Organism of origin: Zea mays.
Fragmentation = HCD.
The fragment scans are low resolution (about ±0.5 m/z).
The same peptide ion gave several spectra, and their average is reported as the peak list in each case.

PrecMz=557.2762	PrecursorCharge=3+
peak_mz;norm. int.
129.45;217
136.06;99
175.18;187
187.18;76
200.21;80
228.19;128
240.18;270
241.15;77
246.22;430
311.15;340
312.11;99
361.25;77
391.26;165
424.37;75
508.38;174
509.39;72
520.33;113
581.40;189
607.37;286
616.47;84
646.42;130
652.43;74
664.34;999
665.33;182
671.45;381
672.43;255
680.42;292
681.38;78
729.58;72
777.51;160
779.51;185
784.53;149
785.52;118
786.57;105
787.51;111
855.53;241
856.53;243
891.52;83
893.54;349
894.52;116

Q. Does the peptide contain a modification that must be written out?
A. No, nothing to report.

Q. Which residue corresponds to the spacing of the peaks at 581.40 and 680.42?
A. That is a gap of 99.02, so it matches valine (V) (residue mass 99.07).

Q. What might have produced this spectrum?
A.
- GSADHLVVNIGSESER, probability 99%

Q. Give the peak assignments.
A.
175.18 → y1
187.18 → y3-H2O 2+
391.26 → y3
520.33 → y4
581.40 → b6
607.37 → y5
646.42 → y6-H2O
652.43 → a7
664.34 → y6
665.33 → y6 M+1
680.42 → b7
681.38 → b7 M+1
777.51 → y7
779.51 → b8
891.52 → y8
893.54 → b9
894.52 → b9 M+1

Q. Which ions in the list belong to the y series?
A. y1, y3, y4, y5, y6, y7 and y8.